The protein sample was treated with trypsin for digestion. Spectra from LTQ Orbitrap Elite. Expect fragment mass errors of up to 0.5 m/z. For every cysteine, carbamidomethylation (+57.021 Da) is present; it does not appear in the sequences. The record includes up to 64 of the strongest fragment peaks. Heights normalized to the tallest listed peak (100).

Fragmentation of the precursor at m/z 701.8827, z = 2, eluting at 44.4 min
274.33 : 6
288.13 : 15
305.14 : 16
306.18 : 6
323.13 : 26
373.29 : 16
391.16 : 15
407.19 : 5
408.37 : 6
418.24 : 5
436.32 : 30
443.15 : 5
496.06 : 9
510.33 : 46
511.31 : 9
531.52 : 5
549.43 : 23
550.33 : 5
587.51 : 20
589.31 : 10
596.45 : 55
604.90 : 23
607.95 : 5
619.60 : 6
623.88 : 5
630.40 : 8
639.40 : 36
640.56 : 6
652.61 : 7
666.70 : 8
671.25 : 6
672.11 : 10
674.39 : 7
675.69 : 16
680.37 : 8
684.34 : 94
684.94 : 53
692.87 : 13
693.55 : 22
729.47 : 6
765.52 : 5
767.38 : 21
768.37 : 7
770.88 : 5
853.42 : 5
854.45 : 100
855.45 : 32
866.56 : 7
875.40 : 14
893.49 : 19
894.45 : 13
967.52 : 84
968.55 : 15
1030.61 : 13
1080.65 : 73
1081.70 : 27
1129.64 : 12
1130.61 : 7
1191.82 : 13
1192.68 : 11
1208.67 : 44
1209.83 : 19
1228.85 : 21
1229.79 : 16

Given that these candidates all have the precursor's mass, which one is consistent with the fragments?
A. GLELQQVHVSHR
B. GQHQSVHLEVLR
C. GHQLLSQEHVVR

GHQLLSQEHVVR, listed as C.

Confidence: 99%
Explained peaks: y2+ 274.33; b3-H2O+ 305.14; b3+ 323.13; y3+ 373.29; a4+ 408.37; b4-H2O+ 418.24; b4+ 436.32; y4+ 510.33; y4+ isotope 511.31; b5+ 549.43; b5+ isotope 550.33; y10++ 604.90; y5+ 639.40; y5+ isotope 640.56; p-H2O++ 692.87; y6+ 767.38; y6+ isotope 768.37; y7+ 854.45; y7+ isotope 855.45; b8-H2O+ 875.40; b8+ 893.49; b8+ isotope 894.45; y8+ 967.52; y8+ isotope 968.55; b9+ 1030.61; y9+ 1080.65; y9+ isotope 1081.70; b10+ 1129.64; b10+ isotope 1130.61; y10+ 1208.67; y10+ isotope 1209.83